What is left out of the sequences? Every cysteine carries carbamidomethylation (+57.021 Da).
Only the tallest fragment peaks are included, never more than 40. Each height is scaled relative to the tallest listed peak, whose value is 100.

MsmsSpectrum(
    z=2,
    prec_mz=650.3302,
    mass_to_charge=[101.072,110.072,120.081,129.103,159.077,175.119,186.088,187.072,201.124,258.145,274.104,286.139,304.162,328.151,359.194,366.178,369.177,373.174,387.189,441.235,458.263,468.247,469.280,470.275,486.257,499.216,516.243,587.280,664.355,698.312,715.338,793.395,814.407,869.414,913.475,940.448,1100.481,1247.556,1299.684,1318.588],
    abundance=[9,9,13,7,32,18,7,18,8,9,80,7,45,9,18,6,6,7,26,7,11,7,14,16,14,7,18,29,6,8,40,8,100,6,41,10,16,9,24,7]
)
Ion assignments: 175.12 y1, 304.16 y2, 516.24 y4, 587.28 y5, 715.34 y6, 814.41 y7, 913.48 y8, 159.08 b2, 274.10 b3, 387.19 b4, 486.26 b5, 499.22 y4-NH3, 698.31 y6-NH3, 369.18 b4-H2O, 468.25 b5-H2O, 359.19 a4, 458.26 a5, 286.14 GDL internal, 101.07 Imm-Q
Rank 1: TGDLVVQAPDER
Confidence: 99%
Precursor error: -0.6 ppm | Share of listed intensity explained: 70% | Backbone bonds with an ion: 9 of 11 | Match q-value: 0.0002 | Protein match: N-substituted formamide deformylase (nfdA, A0ABY3YWW7) | Species: Streptomyces rimosus | Precursor neutral mass: 1298.646 Da | Residues the ladder does not order: T1-G2, P9-D10

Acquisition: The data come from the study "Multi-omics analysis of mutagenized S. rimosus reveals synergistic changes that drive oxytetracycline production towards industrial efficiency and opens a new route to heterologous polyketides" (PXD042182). The biological material was derived from Streptomyces rimosus subsp. rimosus. The digestion used trypsin. Spectra from Q Exactive HF. The software merged each recognised isotope cluster into one peak at charge 1.